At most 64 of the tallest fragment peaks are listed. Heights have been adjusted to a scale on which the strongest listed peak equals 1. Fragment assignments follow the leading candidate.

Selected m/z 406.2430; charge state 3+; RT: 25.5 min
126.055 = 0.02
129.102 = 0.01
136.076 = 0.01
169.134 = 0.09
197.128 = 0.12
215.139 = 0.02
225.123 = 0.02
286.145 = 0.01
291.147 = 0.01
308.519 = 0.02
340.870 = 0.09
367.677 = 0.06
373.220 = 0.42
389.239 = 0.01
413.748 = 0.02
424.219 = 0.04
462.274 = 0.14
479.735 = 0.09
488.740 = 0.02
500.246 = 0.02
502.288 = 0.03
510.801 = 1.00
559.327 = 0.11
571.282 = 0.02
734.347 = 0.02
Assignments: a2+ (169.134); b2+ (197.128); y8+++ (308.519); y9+++ (340.870); b4-H2O+ (373.220); y7++ (413.748); y8++ (462.274); y9-NH3++ (502.288); y9++ (510.801); y10++ (559.327)
Assignment: VPPPPERLVGR (90%)
Modifications: none
Theoretical neutral mass: 1215.7088 Da
Intensity explained: 84%
Precursor neutral mass: 1215.707 Da
Order not shown by the fragments: P5-R11

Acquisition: The sample: run type: standard. Acquired with HCD fragmentation. Sample: chemically synthesised peptides.